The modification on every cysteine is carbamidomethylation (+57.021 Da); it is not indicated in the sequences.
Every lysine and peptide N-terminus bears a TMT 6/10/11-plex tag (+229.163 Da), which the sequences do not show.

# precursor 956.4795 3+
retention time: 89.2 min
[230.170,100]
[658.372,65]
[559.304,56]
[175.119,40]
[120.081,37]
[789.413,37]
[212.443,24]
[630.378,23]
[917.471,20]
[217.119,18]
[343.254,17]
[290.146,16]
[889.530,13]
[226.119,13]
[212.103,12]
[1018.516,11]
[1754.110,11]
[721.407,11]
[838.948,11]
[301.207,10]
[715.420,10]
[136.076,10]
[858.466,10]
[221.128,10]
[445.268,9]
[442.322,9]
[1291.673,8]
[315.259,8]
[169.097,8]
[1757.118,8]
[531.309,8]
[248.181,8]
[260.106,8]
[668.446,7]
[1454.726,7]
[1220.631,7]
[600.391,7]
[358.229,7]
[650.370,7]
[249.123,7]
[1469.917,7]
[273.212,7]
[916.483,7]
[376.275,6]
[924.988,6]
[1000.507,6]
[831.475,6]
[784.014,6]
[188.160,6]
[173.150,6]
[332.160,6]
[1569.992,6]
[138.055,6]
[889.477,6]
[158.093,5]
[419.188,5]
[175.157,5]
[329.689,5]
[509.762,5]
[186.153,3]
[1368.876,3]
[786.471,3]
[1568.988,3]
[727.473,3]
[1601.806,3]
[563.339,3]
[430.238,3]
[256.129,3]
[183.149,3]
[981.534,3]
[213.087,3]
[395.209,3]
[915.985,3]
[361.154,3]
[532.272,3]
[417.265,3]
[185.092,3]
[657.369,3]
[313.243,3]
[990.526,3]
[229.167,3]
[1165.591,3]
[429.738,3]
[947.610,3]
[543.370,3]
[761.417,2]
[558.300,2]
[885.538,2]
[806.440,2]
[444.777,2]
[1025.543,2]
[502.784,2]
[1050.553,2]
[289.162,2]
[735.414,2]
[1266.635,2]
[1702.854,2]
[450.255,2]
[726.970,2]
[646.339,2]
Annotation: 120.081 = immonium F, 136.076 = immonium Y, 158.093 = y1-NH3, 175.119 = y1, 221.128 = int. TF-CO, 230.170 = whole tag, 249.123 = int. TF, 260.106 = int. MQ, 273.212 = a1, 290.146 = y2, 301.207 = b1, 358.229 = b2, 361.154 = int. MQT, 417.265 = a3, 419.188 = y3, 502.784 = y6 2+, 531.309 = a4, 532.272 = y4, 558.300 = y7-H2O 2+, 559.304 = b4, 600.391 = int. KLE, 630.378 = a5, 646.339 = y9 2+, 658.372 = b5, 715.420 = int. EDKL, 761.417 = a6, 789.413 = b6, 889.477 = a7, 889.530 = y5, 917.471 = b7, 990.526 = a8, 1000.507 = b8-H2O, 1018.516 = b8, 1165.591 = b9, 1220.631 = y8, 1266.635 = b10, 1291.673 = y9, 1454.726 = y10, 1601.806 = y11, 1702.854 = y12
Proposed sequence: AGSNVMQTFTFYASEDKLEN[+0.9840]R [0.99]
Molecular formula: C120[13C]8H197N29[15N]2O41S | Mass error: -1.6 ppm | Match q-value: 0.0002 | Precursor neutral mass: 2866.417 Da | Stretches of unproven order: S3-N4, S14-E15

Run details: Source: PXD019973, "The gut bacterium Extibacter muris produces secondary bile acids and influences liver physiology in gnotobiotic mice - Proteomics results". This sample is of Mus musculus origin. Liver lysed in urea/CHAPS buffer, desalted, TMT-10-plex labelled; nano-UPLC (C18, 150 min gradient) on Q Exactive HF; search against mouse UniProt in ProteomeDiscoverer 2.2. The sample: material: liver. Protease: trypsin. Spectrometer: Q Exactive HF.